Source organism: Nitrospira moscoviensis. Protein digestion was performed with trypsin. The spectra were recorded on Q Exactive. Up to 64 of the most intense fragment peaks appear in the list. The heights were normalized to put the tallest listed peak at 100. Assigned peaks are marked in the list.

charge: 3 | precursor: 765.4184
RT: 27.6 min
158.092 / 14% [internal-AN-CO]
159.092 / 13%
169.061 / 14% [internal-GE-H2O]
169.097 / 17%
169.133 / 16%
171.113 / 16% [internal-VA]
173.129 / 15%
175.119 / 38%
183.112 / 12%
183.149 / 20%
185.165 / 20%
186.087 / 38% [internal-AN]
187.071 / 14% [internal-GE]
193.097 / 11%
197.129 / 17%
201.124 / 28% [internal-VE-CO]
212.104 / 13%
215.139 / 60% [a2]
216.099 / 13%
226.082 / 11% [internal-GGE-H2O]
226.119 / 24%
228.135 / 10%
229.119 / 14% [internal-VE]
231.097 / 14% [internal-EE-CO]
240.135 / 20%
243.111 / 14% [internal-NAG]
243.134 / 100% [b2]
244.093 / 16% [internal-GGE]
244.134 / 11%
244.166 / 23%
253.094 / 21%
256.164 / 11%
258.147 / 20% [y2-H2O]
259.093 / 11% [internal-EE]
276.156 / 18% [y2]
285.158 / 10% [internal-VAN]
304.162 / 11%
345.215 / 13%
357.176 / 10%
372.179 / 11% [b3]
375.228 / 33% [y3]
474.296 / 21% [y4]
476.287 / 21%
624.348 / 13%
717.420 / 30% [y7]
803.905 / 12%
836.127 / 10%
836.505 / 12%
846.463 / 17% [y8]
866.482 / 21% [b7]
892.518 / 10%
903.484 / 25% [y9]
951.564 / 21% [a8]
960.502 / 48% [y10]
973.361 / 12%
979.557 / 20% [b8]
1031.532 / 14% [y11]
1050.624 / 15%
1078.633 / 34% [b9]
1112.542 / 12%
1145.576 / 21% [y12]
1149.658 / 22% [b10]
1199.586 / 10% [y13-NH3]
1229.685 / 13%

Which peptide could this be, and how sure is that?
#1 LEEPIRQIVANAGGEGSVVVEK (prob. 99%)

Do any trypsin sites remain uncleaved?
Yes; the enzyme missed 1, after R6.

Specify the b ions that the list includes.
b2, b3, b7, b8, b9 and b10.

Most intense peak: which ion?
The peak at m/z 243.134 belongs to b2, i.e. the first 2 residues (LE), charge 1+.

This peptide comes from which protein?
Chaperonin GroEL (groEL, A0A0K2G9S5), residues 445 to 466.